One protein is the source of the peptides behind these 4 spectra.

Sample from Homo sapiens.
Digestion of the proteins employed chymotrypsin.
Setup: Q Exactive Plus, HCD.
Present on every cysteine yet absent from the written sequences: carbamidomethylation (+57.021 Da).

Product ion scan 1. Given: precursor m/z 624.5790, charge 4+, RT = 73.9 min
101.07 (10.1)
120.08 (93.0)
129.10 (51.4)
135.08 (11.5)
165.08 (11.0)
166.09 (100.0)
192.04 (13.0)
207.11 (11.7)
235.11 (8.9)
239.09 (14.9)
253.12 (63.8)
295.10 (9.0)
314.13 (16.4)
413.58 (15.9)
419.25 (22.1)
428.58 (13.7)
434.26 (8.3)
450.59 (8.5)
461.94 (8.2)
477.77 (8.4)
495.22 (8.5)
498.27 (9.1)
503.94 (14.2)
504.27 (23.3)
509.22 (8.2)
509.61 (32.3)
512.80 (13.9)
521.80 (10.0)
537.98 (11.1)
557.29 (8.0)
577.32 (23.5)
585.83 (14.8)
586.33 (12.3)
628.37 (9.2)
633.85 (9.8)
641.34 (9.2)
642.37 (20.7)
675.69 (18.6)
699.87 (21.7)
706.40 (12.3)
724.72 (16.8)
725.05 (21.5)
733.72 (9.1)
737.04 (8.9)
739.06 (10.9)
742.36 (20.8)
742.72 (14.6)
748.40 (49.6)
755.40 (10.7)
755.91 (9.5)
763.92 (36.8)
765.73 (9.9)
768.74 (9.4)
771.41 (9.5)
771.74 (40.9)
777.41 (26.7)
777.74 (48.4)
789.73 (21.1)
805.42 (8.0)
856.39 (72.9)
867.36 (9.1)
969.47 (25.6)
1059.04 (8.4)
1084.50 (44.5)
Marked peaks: y1 166.09, y2 253.12, y6 742.36, y7 856.39, y8 969.47, y9 1084.50, y20(3+) 789.73, b9(2+) 521.80, b10(2+) 585.83, b11(2+) 642.37, b11(3+) 428.58, b12(2+) 706.40, b13(2+) 763.92, b13(3+) 509.61, b17(3+) 675.69, b18(3+) 724.72, b19(3+) 748.40, b20(3+) 777.41, y2-H2O 235.11, b8-NH3(2+) 477.77, b9-H2O(2+) 512.80, b10-NH3(2+) 577.32, b11-NH3(2+) 633.85, b13-NH3(2+) 755.40, imm Q 101.07, imm F 120.08, b20(3+) 13C 777.74
Top candidate: KSIRTQEKAQLQDLNDRFASF (confident)

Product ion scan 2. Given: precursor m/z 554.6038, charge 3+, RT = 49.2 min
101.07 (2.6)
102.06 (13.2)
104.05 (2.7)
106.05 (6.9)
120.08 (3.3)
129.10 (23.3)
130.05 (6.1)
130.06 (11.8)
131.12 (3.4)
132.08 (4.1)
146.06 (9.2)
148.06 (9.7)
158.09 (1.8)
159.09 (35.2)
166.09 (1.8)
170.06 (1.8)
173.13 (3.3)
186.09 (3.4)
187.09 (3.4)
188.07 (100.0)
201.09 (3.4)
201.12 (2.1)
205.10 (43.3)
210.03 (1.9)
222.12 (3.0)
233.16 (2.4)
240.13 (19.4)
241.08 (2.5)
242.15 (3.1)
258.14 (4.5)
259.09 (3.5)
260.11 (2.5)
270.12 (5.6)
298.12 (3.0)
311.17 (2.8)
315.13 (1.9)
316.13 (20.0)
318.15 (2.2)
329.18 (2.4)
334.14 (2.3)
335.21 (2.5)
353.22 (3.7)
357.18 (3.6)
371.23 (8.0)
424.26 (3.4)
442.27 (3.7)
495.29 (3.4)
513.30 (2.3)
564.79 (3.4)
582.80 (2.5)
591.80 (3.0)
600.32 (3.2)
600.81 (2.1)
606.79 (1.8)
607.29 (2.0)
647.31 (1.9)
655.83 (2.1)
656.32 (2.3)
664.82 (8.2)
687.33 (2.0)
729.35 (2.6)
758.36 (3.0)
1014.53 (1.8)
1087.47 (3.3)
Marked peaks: y1 205.10, y2 334.14, b2 258.14, b3 371.23, b4 442.27, b5 513.30, b9 1014.53, b10(2+) 564.79, b11(2+) 600.32, b13(2+) 729.35, y1-H2O 187.09, y2-H2O 316.13, b2-H2O 240.13, b3-H2O 353.22, b4-H2O 424.26, b5-H2O 495.29, b11-NH3(2+) 591.80, b12-H2O(2+) 655.83, b12-NH3(2+) 656.32, a1 102.06, int(NA-CO) 158.09, int(NA) 186.09, int(AE) 201.09, int(EE-H2O) 241.08, int(EE) 259.09, int(MQ) 260.11, int(NAE) 315.13, imm Q 101.07, imm M 104.05, imm W 159.09
Top candidate: EKLAAKNMQNAEEW (confident)

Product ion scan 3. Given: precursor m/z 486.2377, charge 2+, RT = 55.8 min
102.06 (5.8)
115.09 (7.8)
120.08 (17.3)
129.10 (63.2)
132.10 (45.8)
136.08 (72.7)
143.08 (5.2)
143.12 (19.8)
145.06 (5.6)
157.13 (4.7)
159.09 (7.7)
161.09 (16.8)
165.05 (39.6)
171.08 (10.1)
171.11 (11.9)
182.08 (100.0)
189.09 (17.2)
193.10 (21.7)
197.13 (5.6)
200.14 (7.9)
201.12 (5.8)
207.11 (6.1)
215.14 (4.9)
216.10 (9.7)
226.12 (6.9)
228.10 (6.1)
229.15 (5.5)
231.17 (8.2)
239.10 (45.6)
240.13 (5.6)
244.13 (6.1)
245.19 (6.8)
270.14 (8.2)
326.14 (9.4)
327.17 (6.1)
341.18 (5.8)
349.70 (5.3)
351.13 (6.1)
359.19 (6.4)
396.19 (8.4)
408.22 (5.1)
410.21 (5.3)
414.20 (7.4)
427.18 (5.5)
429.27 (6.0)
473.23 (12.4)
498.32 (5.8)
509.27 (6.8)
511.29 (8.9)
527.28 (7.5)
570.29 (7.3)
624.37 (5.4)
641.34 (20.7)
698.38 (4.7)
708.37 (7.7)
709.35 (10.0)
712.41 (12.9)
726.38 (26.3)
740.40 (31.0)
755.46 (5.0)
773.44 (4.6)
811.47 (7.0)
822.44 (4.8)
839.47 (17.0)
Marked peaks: y1 182.08, y2 239.10, y3 326.14, y4 427.18, b2 189.09, b2-H2O 171.08, b3-H2O 270.14, b4-H2O 327.17, b5-H2O 414.20, b6-H2O 527.28, a2 161.09, int(SVG-H2O) 226.12, int(SVG) 244.13, int(GSIT) 359.19, imm Y 136.08
Top candidate: TSVGSITSGY (confident)

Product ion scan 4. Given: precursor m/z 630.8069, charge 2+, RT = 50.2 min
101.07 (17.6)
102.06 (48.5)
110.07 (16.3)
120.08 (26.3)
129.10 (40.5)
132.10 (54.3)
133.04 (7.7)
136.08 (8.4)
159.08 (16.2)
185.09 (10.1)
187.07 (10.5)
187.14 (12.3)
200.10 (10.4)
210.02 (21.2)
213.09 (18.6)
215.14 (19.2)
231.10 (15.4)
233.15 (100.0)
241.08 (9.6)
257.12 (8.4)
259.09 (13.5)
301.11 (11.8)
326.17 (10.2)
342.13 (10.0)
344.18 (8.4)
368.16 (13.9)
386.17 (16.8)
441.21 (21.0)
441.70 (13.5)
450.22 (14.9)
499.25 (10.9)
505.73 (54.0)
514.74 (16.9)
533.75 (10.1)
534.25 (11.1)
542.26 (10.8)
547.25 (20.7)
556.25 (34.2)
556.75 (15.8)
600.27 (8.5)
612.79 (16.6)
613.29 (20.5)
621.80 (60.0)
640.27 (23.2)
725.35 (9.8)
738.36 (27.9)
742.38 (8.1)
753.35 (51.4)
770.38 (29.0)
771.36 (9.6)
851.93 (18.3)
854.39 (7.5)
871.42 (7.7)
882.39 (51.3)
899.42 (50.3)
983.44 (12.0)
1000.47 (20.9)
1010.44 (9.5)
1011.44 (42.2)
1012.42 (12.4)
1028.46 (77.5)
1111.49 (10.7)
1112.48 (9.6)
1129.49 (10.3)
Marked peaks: y1 132.10, y2 233.15, b5 600.27, b7 770.38, b8 899.42, b8(2+) 450.22, b9 1028.46, b9(2+) 514.74, b10 1129.49, y2-H2O 215.14, y3-H2O 344.18, b6-NH3 640.27, b7-NH3 753.35, b8-NH3 882.39, b8-H2O(2+) 441.21, b8-NH3(2+) 441.70, b9-H2O 1010.44, b9-NH3 1011.44, b9-H2O(2+) 505.73, b10-H2O 1111.49, b10-NH3 1112.48, b10-H2O(2+) 556.25, b10-NH3(2+) 556.75, a1 101.07, a7 742.38, a9 1000.47, parent-H2O(2+) 621.80, int(GE-CO) 159.08, int(GE) 187.07, int(ET-H2O) 213.09, int(ET) 231.10, int(EE-H2O) 241.08, int(EE) 259.09, imm E 102.06
Top candidate: QGEREGLEETL (confident)

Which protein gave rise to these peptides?
Neurofilament light polypeptide (NEFL, P07196).

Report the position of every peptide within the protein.
KSIRTQEKAQLQDLNDRFASF (84-104), QGEREGLEETL (161-171), EKLAAKNMQNAEEW (266-279), TSVGSITSGY (403-412).

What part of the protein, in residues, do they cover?
covered=56; length=543 residues; coverage=10%